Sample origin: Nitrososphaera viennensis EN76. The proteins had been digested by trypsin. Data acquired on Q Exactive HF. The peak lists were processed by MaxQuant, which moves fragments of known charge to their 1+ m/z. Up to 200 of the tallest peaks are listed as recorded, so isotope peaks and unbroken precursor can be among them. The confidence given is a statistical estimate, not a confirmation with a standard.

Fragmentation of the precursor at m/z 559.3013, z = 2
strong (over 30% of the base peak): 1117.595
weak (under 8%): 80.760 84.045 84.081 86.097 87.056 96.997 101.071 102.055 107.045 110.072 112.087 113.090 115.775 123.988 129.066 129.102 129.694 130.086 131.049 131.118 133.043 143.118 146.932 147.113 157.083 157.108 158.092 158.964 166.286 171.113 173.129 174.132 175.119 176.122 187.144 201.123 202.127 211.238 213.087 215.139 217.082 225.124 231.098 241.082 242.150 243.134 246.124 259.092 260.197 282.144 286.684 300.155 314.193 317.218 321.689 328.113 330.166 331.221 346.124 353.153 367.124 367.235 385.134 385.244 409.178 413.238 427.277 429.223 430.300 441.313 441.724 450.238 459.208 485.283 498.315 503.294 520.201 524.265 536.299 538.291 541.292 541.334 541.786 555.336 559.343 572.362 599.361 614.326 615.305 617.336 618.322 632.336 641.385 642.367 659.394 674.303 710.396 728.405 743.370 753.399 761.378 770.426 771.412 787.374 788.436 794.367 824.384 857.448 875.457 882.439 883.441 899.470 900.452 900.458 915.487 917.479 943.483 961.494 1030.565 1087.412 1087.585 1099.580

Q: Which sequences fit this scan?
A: SLEESGALRR
Match confidence: confident

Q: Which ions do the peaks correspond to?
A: 84.045: imm. E-H2O | 86.097: imm. L/I | 102.055: imm. E | 112.087: imm. R-NH3 | 113.090: imm. R-NH3 isotope | 157.108: y1-H2O+ | 158.092: y1-NH3+ | 173.129: a2+ | 174.132: a2+ isotope | 175.119: y1+ | 176.122: y1+ isotope | 201.123: b2+ | 202.127: b2+ isotope | 242.150: int(GAL) | 286.684: y5++ | 314.193: y2-NH3+ | 321.689: y6-NH3++ | 328.113: int(EES-H2O) | 330.166: b3+ | 331.221: y2+ | 346.124: int(EES) | 427.277: y3-NH3+ | 450.238: y8-H2O++ | 459.208: b4+ | 498.315: y4-NH3+ | 555.336: y5-NH3+ | 572.362: y5+ | 641.385: y6-H2O+ | 642.367: y6-NH3+ | 659.394: y6+ | 674.303: b7+ | 770.426: y7-H2O+ | 771.412: y7-NH3+ | 788.436: y7+ | 899.470: y8-H2O+ | 900.452: y8-NH3+ | 915.487: a9+ | 917.479: y8+ | 943.483: b9+ | 1030.565: y9+ | 1117.595: precursor+